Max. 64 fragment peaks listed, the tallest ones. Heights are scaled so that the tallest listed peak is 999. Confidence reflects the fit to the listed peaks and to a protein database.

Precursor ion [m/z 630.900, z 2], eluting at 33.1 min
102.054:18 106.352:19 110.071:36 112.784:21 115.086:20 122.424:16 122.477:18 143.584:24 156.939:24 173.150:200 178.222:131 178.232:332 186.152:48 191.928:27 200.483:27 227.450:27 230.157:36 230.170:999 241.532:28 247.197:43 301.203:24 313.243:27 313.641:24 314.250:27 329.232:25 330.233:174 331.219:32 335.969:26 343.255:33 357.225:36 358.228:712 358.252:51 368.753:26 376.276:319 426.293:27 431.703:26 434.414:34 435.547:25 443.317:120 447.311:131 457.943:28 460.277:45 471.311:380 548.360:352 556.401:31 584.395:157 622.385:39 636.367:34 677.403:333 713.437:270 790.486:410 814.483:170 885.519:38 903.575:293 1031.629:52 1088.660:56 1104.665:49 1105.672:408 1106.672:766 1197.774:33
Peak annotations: 102.054 [imm. E], 230.170 [intact tag], 330.233 [a1], 358.228 [b1], 376.276 [y1], 443.317 [a2], 447.311 [y2], 471.311 [b2], 548.360 [y3], 556.401 [a3], 584.395 [b3], 622.385 [p-NH3++], 677.403 [y4], 713.437 [b4], 790.486 [y5], 814.483 [b5], 885.519 [b6], 903.575 [y6]
Best candidate: [+229.1629]-QIIETAK[+229.1629]
Probability correct: 99%
Cleavages seen: 6 of 6; Precursor neutral mass: 1259.785 Da; Residues the ladder does not order: none

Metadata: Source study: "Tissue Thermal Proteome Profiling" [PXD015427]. Sample species: Rattus norvegicus. Digestion was done with trypsin. Spectra were acquired by HCD fragmentation; the instrument was Q Exactive.